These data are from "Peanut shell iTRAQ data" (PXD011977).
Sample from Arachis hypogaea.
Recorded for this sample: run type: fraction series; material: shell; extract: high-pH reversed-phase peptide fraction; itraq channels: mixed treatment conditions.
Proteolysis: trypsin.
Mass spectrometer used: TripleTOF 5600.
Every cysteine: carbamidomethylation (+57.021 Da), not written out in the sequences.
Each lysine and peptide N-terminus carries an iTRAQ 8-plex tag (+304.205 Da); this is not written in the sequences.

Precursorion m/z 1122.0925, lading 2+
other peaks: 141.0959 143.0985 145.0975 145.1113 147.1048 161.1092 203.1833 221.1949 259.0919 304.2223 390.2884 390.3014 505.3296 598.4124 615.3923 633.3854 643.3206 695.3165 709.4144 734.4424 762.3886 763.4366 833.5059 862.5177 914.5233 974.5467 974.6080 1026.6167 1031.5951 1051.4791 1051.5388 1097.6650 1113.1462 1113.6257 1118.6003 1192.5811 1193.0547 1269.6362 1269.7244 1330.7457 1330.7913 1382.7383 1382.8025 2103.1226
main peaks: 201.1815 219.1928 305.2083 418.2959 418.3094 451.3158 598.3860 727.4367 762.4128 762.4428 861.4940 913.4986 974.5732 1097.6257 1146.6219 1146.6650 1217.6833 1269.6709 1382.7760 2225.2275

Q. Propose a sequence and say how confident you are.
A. ISQEVLGDALGEEFK
Probability correct: 0.99

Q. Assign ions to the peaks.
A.
259.09: internal EE
390.30: a1+
418.30: b1+
451.32: y1+
505.33: b2+
598.39: y2+
633.39: b3+
709.41: y3-H2O+
727.44: y3+
762.44: b4+
833.51: a5+
861.49: b5+
913.50: y5+
974.57: b6+
1031.60: b7+
1097.63: y7+
1113.63: precursor-NH3++
1146.62: b8+
1217.68: b9+
1269.67: y9+
1330.75: b10+
1382.74: y10+